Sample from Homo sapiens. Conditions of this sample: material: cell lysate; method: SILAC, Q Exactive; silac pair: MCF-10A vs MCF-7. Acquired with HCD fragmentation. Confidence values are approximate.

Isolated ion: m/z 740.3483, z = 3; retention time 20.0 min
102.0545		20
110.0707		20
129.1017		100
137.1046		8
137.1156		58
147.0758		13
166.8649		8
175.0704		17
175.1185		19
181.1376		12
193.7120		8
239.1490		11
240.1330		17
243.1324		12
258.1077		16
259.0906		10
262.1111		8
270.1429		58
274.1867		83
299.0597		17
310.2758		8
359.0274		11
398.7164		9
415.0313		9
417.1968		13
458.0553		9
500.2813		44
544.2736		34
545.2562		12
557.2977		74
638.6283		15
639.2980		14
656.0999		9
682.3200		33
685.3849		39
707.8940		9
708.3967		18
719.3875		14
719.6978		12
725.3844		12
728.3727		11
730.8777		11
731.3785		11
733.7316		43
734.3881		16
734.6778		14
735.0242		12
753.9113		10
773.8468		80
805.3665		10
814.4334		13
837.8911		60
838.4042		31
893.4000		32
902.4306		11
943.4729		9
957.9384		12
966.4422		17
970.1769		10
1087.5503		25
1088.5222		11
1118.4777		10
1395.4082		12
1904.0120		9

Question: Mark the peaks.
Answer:
| m/z | ion |
|---|---|
| 102.0545 | imm E |
| 147.0758 | a(2) |
| 175.0704 | b(2) |
| 175.1185 | y(1) |
| 243.1324 | internal IE |
| 258.1077 | internal EQ |
| 259.0906 | internal EE |
| 270.1429 | b(3)-H2O |
| 274.1867 | y(2) |
| 398.7164 | y(7)-H2O 2+ |
| 417.1968 | b(4) |
| 500.2813 | y(4) |
| 544.2736 | y(10) 2+ |
| 545.2562 | b(5) |
| 557.2977 | y(5) |
| 734.6778 | precursor-NH3 3+ |
| 773.8468 | y(14) 2+ |
| 814.4334 | y(7) |
| 837.8911 | y(15) 2+ |
| 893.4000 | y(16)-NH3 2+ |
| 943.4729 | y(8) |
| 957.9384 | y(17)-NH3 2+ |
| 966.4422 | y(17) 2+ |
| 1087.5503 | y(10) |

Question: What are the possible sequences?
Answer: SSIEQKSNEEGSEEKGPEVR, probability 99%

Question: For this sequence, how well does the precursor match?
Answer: Expected m/z 740.3523; deviation -5.3 ppm.

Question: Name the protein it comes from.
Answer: 14-3-3 protein sigma (SFN, P31947), residues 63 to 82.